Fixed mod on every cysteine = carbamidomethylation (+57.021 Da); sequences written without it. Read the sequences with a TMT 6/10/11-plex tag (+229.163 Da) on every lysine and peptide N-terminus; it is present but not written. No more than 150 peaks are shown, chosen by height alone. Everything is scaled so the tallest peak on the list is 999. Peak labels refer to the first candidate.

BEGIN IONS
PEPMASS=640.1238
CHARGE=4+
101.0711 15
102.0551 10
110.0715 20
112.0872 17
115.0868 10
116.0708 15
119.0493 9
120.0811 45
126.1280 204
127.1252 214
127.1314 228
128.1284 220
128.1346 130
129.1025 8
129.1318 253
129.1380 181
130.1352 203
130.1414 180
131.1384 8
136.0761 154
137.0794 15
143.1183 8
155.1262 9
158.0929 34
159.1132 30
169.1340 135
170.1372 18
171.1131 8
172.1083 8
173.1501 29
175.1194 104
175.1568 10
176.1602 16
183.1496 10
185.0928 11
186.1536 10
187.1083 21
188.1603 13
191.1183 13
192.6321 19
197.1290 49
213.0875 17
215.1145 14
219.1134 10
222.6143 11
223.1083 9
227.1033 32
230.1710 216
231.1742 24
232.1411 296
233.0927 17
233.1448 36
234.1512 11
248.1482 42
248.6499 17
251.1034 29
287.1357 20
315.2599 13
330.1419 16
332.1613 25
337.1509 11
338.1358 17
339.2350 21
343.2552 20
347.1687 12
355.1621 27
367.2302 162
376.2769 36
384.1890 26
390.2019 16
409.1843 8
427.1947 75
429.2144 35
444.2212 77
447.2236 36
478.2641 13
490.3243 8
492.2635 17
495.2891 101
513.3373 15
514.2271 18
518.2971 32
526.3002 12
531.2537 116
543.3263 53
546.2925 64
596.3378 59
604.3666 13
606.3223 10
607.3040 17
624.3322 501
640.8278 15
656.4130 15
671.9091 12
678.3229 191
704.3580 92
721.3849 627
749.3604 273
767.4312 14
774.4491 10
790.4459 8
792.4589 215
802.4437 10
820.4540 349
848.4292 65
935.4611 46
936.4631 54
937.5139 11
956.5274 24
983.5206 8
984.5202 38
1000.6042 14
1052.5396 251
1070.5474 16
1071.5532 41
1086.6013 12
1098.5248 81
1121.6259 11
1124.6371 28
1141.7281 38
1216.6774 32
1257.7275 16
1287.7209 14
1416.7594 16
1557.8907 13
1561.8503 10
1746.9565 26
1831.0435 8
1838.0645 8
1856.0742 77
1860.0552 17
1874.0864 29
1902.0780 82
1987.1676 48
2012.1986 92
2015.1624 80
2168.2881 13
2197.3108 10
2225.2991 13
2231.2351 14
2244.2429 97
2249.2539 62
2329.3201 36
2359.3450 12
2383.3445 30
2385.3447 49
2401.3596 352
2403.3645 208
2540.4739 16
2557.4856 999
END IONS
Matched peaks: y1 +R = 175.1194; y5 = 543.3263; y6 +L = 656.4130; y8 +QK = 1141.7281; y12 = 1557.8907; y14 +PK = 2012.1986; y16 +GV = 2168.2881; b1 +C = 390.2019; b2 +G = 447.2236; b3 +V = 546.2925; b5 +PK = 1000.6042; b7 +SE = 1216.6774; b8 +A = 1287.7209; b9 +E = 1416.7594; b11 +QK = 1902.0780; b12 +L = 2015.1624; b14 +PL = 2225.2991; y1-NH3 = 158.0929; y5-NH3 = 526.3002; b2-H2O = 429.2144; a3 = 518.2971; a11 = 1874.0864; a12 = 1987.1676; a14 = 2197.3108; precursor = 2557.4856; imm Q = 101.0711; imm E = 102.0551; imm R-NH3 = 112.0872; intact tag = 230.1710; tag reporter = 126.1280; tag reporter = 127.1252; tag reporter = 127.1314; tag reporter = 128.1284; tag reporter = 128.1346; tag reporter = 129.1318; tag reporter = 129.1380; tag reporter = 130.1352; tag reporter = 130.1414; tag reporter = 131.1384; intact tag isotope = 231.1742
Peptide candidates:
  CGVPKSEAEQKLPLGTR	probable
Mods: only the fixed ones
Elemental formula: C103[13C]12H196N27[15N]3O32S
Calculated mass: 2556.4666 Da
Precursor mass error: -0.2 ppm
Matched intensity: 39%
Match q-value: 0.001
Protein: RNA-binding protein 10 (RBM10, P98175)
Protein's organism: Homo sapiens
Order not fixed by the main ion series: P4-K5, S6-E7, Q10-K11, P13-L14, G15-T16

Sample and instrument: The sample originates from Homo sapiens. Recorded for this sample: strain: iPSC line with NKX2-1 GFP and SFTPC tdTomato reporters; material: iPSC-derived alveolar epithelial type 2 cells; genotype: doxycycline-inducible KRAS G12D in AAVS1; extract: whole proteome; tmt mix: doxycycline vs vehicle. Protease used: trypsin. Recorded on Q Exactive HF-X. Where isotope peaks gave a fragment's charge, it was converted to its singly charged m/z.